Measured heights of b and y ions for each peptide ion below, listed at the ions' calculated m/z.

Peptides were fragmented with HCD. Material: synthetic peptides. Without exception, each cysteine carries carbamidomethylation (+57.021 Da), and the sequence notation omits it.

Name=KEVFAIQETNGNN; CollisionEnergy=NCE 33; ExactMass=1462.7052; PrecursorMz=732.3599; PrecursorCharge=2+
mz: 133.06; intensity: 38; id: y1
mz: 247.10; intensity: 12; id: y2
mz: 258.14; intensity: 40; id: b2
mz: 304.13; intensity: 9; id: y3
mz: 357.21; intensity: 66; id: b3
mz: 418.17; intensity: 13; id: y4
mz: 504.28; intensity: 38; id: b4
mz: 519.22; intensity: 11; id: y5
mz: 575.32; intensity: 95; id: b5
mz: 609.31; intensity: 11; id: b11^2
mz: 688.40; intensity: 100; id: b6
mz: 776.32; intensity: 6; id: y7
mz: 816.46; intensity: 34; id: b7
mz: 945.50; intensity: 24; id: b8
mz: 1046.55; intensity: 8; id: b9
mz: 1160.59; intensity: 7; id: b10
mz: 1217.62; intensity: 6; id: b11

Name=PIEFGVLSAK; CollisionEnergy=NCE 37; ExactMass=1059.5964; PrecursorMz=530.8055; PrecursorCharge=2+
mz: 147.11; intensity: 37; id: y1
mz: 211.14; intensity: 77; id: b2
mz: 218.15; intensity: 26; id: y2
mz: 305.18; intensity: 84; id: y3
mz: 340.19; intensity: 43; id: b3
mz: 418.27; intensity: 68; id: y4
mz: 487.26; intensity: 7; id: b4
mz: 517.33; intensity: 10; id: y5
mz: 544.28; intensity: 8; id: b5
mz: 574.36; intensity: 37; id: y6
mz: 643.34; intensity: 12; id: b6
mz: 721.42; intensity: 57; id: y7
mz: 850.47; intensity: 100; id: y8
mz: 963.55; intensity: 38; id: y9

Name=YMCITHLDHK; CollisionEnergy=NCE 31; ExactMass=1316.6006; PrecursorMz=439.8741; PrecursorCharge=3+
mz: 147.11; intensity: 53; id: y1
mz: 284.17; intensity: 100; id: y2
mz: 295.11; intensity: 7; id: b2
mz: 325.17; intensity: 8; id: y5^2
mz: 375.70; intensity: 18; id: y6^2
mz: 399.20; intensity: 33; id: y3
mz: 432.24; intensity: 6; id: y7^2
mz: 512.26; intensity: 70; id: y8^2
mz: 577.78; intensity: 43; id: y9^2
mz: 649.34; intensity: 27; id: y5
mz: 750.39; intensity: 67; id: y6
mz: 863.47; intensity: 23; id: y7

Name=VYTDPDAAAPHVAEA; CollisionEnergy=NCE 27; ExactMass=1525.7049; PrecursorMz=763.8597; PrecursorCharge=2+
mz: 263.14; intensity: 68; id: b2
mz: 364.19; intensity: 14; id: b3
mz: 479.21; intensity: 27; id: b4
mz: 524.76; intensity: 60; id: y11^2
mz: 526.26; intensity: 7; id: y5
mz: 569.76; intensity: 3; id: b11^2
mz: 582.27; intensity: 8; id: y12^2
mz: 623.31; intensity: 49; id: y6
mz: 654.81; intensity: 3; id: b13^2
mz: 694.35; intensity: 22; id: y7
mz: 714.33; intensity: 10; id: y14^2
mz: 762.33; intensity: 4; id: b7
mz: 765.39; intensity: 16; id: y8
mz: 833.37; intensity: 5; id: b8
mz: 836.43; intensity: 11; id: y9
mz: 904.40; intensity: 6; id: b9
mz: 951.45; intensity: 9; id: y10
mz: 1048.51; intensity: 100; id: y11
mz: 1163.53; intensity: 20; id: y12
mz: 1264.58; intensity: 36; id: y13
mz: 1308.62; intensity: 5; id: b13
mz: 1427.64; intensity: 4; id: y14